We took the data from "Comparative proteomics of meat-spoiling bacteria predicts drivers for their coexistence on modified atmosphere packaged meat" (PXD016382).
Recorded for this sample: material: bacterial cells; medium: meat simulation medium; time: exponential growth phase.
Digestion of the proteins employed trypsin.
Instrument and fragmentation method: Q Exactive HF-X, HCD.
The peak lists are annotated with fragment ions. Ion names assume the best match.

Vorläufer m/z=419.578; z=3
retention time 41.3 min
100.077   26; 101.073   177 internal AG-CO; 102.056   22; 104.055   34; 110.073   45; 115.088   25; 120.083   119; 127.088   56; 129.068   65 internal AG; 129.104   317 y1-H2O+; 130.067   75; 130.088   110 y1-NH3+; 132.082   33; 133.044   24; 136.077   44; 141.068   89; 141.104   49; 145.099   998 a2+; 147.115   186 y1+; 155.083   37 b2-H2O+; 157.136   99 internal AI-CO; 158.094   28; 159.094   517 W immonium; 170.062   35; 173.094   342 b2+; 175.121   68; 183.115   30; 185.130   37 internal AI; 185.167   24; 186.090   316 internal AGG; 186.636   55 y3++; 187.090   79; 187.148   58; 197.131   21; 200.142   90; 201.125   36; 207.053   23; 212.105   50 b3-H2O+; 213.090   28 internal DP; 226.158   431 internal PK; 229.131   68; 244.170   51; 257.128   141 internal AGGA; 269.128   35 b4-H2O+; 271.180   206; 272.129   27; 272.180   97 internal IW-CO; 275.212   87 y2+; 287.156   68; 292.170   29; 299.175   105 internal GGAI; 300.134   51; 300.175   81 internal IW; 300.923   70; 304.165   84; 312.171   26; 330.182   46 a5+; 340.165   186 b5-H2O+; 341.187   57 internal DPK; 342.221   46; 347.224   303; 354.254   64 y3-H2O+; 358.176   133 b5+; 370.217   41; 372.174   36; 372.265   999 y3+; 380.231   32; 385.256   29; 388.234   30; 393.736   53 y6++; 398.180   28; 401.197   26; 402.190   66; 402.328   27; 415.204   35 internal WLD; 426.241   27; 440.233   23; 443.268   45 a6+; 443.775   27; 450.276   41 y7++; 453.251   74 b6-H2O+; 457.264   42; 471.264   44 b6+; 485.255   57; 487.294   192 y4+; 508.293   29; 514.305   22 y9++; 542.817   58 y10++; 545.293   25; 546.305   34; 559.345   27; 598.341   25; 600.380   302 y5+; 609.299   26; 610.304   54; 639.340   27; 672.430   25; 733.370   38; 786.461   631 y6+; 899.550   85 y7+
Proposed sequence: TAGGAIWLDPKK
Conf.: 0.99
Could also be: none in contention
Modified residues: none; Chemical formula: C58H93N15O16; Monoisotopic mass: 1255.6925 Da; Share of listed intensity explained: 71%; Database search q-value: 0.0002; Neutral mass: 1255.712 Da; Order not shown by the fragments: T1-A2, G4-A5